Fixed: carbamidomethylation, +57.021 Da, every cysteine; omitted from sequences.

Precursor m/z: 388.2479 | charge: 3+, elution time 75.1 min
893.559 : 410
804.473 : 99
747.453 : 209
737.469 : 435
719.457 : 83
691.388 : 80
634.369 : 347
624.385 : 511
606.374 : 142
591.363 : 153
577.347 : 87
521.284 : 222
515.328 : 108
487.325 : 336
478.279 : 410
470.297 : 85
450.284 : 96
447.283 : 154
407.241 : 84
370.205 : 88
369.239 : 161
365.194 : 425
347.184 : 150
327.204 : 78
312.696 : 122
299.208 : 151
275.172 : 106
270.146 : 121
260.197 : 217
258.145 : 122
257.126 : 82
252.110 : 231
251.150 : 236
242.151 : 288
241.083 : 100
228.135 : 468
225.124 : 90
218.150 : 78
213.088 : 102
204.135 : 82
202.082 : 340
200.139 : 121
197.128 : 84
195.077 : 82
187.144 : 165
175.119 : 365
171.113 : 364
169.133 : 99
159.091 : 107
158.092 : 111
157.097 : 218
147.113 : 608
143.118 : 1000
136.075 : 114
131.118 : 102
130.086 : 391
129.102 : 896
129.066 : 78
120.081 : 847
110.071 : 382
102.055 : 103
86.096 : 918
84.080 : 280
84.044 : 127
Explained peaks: y1 +K = 147.113; y2 +L = 260.197; y3^2 +L = 187.144; y4 +N = 487.325; y5 +H = 624.385; y5^2 = 312.696; y6 +L = 737.469; y6^2 = 369.239; y8 +GV = 893.559; y8^2 = 447.283; b2 +VG = 157.097; b4 +LG = 327.204; y1-NH3 = 130.086; y4-NH3 = 470.297; a2 = 129.102; a4 = 299.208; int GLG = 228.135; int LHN = 365.194; int GVLH = 407.241; int LHNL = 478.279; immonium K-NH3 = 84.080; immonium L/I = 86.096; immonium H = 110.071
Candidate: VGLGVLHNLLK
Probability: 0.99
Mods: none; Calculated monoisotopic mass: 1161.7234 Da; Error: -1.3 ppm; Intensity explained: 51%; Bonds covered: 9 of 10; Residues the ladder does not order: V1-G2

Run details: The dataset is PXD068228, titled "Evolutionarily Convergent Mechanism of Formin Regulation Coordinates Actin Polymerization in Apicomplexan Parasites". organism=Toxoplasma gondii ME49. Recorded for this sample: strain: ME49; extract: in-gel tryptic digest. Proteins were subjected to digestion with trypsin. The instrument was Orbitrap Eclipse.